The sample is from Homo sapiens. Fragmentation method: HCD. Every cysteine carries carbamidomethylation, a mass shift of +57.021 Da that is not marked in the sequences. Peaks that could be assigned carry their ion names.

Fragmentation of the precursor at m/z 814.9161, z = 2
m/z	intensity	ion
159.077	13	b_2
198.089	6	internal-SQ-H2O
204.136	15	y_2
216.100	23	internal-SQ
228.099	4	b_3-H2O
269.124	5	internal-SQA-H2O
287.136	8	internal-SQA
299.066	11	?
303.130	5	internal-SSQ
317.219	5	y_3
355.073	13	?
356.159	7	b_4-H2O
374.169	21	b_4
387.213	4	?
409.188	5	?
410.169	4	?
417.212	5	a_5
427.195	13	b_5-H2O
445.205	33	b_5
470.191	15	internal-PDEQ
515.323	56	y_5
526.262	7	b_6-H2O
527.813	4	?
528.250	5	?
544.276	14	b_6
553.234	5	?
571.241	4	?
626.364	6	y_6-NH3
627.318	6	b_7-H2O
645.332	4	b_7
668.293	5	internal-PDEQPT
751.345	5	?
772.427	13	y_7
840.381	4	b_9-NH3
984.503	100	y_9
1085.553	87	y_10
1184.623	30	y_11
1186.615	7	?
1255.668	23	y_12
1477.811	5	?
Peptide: ASSQAVTPDEQPTLGK, probability 99%
Modified residues: none
Molecular formula: C68H113N19O27
Share of listed intensity explained: 88%
Bond coverage: 9 of 15
Protein's organism: Homo sapiens